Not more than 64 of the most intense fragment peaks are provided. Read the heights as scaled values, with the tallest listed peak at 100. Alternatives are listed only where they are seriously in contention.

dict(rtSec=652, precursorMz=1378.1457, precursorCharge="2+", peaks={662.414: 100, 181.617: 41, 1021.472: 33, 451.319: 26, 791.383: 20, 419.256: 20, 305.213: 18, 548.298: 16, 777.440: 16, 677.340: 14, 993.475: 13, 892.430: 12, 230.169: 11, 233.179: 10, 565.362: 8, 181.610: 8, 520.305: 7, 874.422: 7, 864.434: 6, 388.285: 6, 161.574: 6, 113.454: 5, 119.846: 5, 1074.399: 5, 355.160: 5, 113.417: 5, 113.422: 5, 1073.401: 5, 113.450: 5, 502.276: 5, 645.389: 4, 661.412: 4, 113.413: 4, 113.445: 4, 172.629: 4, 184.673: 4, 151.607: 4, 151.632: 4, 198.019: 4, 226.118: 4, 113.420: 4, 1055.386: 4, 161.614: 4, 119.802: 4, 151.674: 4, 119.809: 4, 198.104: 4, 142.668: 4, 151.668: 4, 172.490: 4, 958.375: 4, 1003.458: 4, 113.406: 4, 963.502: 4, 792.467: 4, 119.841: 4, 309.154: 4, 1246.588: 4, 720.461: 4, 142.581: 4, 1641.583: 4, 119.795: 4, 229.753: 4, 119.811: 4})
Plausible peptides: {"(+304.21)-NEENTEPGAESSENADDPNK(+304.21)": "near certain"}
Elemental formula: C99[13C]14H177N27[15N]4O48; Theoretical neutral mass: 2754.2713 Da; Precursor error: +2.0 ppm; Share of listed intensity explained: 59%; Backbone bonds with an ion: 12 of 19; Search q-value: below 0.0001; Taxon: Homo sapiens; Observed mass: 2754.277 Da
What each peak is: internal-PGA 226.118, intact tag 305.213, internal-EPGA 355.160, b1 419.256, y1 451.319, a2 520.305, b2 548.298, y2 565.362, y3-NH3 645.389, y3 662.414, b3 677.340, y4 777.440, b4 791.383, a5 864.434, b5-H2O 874.422, b5 892.430, y6 963.502, a6 993.475, b6-H2O 1003.458, b6 1021.472, b9 1246.588

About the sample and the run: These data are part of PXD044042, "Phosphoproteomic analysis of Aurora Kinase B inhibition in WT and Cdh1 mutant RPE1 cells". Material from Homo sapiens was analysed. Sample conditions: strain: RPE1; material: cells; tmt mix: wild type and Cdh1 mutant, barasertib and untreated. Digest: trypsin. Measured on Orbitrap Eclipse (HCD).